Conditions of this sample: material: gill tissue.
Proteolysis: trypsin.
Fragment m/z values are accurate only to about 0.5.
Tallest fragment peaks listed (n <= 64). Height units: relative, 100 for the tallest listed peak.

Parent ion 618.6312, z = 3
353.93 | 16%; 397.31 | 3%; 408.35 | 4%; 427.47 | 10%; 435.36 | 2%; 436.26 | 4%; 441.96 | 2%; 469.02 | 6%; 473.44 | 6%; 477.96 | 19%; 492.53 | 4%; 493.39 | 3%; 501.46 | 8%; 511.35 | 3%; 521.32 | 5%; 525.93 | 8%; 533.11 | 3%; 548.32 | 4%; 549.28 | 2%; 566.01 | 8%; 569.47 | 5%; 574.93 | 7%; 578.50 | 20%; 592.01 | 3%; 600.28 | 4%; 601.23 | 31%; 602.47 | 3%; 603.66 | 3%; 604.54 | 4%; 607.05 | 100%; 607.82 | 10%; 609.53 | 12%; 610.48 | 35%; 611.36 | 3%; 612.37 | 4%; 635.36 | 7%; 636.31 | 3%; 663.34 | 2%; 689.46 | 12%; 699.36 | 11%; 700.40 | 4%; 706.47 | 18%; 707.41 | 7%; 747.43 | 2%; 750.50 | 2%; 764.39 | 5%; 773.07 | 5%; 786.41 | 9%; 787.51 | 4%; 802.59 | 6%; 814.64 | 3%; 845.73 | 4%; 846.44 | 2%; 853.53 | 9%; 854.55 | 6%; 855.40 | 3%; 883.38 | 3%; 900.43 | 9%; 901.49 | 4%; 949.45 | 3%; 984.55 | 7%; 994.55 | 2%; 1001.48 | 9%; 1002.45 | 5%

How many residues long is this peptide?
The peptide is 17 residues long.

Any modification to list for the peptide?
No, nothing to report.

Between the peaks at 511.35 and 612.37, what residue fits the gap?
Gap 101.02: threonine (T), residue mass 101.05.

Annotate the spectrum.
{"b7^2+": 353.93, "y3": 397.31, "b8^2+": 427.47, "b9^2+": 477.96, "y9^2+": 501.46, "y4": 511.35, "b5": 521.32, "y10^2+": 574.93, "b11^2+": 578.50, "y11-18^2+": 601.23, "y11^2+": 610.48, "y5": 612.37, "b6": 635.36, "b6 M+1": 636.31, "b7-17": 689.46, "y6": 699.36, "y6 M+1": 700.40, "b7": 706.47, "b7 M+1": 707.41, "y7": 786.41, "y7 M+1": 787.51, "b8": 853.53, "y8": 900.43, "y8 M+1": 901.49, "y9": 1001.48, "y9 M+1": 1002.45}

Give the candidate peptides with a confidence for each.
{"HAQALNAFTNSSTNSYK": 0.99}

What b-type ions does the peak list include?
b5, b6, b7, b8, b9 and b11.

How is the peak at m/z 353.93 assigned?
m/z: 353.93 | Ion: b7^2+ | Description: the first 7 residues (HAQALNA), charge 2+